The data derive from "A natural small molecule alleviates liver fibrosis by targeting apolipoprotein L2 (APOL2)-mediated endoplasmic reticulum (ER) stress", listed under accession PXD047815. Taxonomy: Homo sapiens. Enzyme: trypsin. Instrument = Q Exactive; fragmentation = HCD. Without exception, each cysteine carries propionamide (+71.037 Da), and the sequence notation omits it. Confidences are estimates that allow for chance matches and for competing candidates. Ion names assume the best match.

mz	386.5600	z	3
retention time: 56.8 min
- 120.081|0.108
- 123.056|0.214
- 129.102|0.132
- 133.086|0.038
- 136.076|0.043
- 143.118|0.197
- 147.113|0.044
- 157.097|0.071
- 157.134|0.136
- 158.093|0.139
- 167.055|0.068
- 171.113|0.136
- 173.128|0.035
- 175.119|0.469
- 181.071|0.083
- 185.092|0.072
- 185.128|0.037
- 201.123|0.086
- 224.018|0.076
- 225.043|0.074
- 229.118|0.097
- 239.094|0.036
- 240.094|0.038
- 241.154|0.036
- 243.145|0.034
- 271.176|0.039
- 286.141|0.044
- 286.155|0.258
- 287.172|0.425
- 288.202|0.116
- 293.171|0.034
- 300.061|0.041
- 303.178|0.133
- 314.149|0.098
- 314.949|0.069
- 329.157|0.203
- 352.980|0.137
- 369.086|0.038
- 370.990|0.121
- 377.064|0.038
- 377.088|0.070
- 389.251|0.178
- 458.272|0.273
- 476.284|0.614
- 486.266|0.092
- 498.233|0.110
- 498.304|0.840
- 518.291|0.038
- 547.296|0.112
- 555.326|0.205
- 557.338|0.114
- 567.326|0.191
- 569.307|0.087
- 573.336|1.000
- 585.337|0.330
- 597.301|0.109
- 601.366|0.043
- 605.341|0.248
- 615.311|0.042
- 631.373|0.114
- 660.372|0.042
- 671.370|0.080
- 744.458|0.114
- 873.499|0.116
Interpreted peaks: 175.119 [y1]; 288.202 [y2]; 389.251 [y3]; 476.284 [y4]; 573.336 [y5]; 287.172 [y5 2+]; 660.372 [y6]; 498.304 [b4]; 585.337 [b5]; 293.171 [b5 2+]; 158.093 [y1-NH3]; 271.176 [y2-NH3]; 458.272 [y4-H2O]; 555.326 [y5-H2O]; 567.326 [b5-H2O]; 557.338 [a5]; 157.097 [int. SP-CO]; 173.128 [int. IS-CO]; 185.092 [int. SP]; 201.123 [int. IS]; 229.118 [int. ID]; 286.141 [int. PST]
Leading candidate: RIDISPSTLR
Match probability: 99%
Next best: nothing close
Modified residues: none
Calculated monoisotopic mass: 1156.6564 Da
Backbone bonds with an ion: 6 of 9
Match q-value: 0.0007
Source protein: Bcl-2-associated transcription factor 1 (BCLAF1, Q9NYF8)
Location: 654-663